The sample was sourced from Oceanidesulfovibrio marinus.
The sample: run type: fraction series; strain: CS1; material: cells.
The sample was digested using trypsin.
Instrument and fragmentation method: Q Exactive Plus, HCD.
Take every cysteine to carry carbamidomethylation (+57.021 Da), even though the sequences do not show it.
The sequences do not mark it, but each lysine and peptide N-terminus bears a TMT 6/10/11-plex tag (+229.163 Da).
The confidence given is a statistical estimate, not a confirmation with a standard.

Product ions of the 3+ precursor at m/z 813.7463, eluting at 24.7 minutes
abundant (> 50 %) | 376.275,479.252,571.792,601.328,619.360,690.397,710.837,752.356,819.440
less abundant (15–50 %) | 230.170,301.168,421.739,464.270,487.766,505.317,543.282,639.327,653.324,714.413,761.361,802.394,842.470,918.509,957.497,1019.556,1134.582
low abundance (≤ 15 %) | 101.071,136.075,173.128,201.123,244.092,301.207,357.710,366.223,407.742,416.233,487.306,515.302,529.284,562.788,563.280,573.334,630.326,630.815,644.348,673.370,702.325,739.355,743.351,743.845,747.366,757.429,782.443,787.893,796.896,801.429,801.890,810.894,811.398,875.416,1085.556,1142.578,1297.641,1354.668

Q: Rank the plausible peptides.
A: {"AYHLQDQGYDTVEANEK": "99%"}

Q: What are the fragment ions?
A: 819.44 y5, 690.40 y4, 571.79 b8++, 752.36 b11-H2O++, 710.84 b10++, 619.36 y3, 479.25 b6++, 376.28 y1, 601.33 b3, 543.28 b7++, 714.41 b4, 421.74 b5++, 918.51 y6, 761.36 b11++, 505.32 y2, 230.17 tag ion, 653.32 b9++, 1134.58 y8, 1019.56 y7, 957.50 b6, 842.47 b5, 301.17 b3++, 802.39 b12-H2O++ isotope, 464.27 b2, 801.43 y5-H2O, 875.42 b13++, 702.33 b10-NH3++, 801.89 b12-H2O++, 357.71 b4++, 1354.67 y10, 244.09 internal QD, 301.21 b1, 563.28 b8-NH3++, 573.33 a3, 1085.56 b7, 1142.58 b8, 173.13 internal TV-CO, 811.40 b12++ isotope, 487.31 y2-H2O, 201.12 internal TV, 136.08 immonium Y, 101.07 immonium Q, 810.89 b12++, 562.79 b8-H2O++, 1297.64 y9, 673.37 y4-NH3

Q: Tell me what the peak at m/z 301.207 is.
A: Peak m/z 301.207 -> b1: the first residue (A), charge 1+.

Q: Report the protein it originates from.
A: Riboflavin biosynthesis protein RibBA (ribBA, A0A6M4X8P4), residues 308 to 324.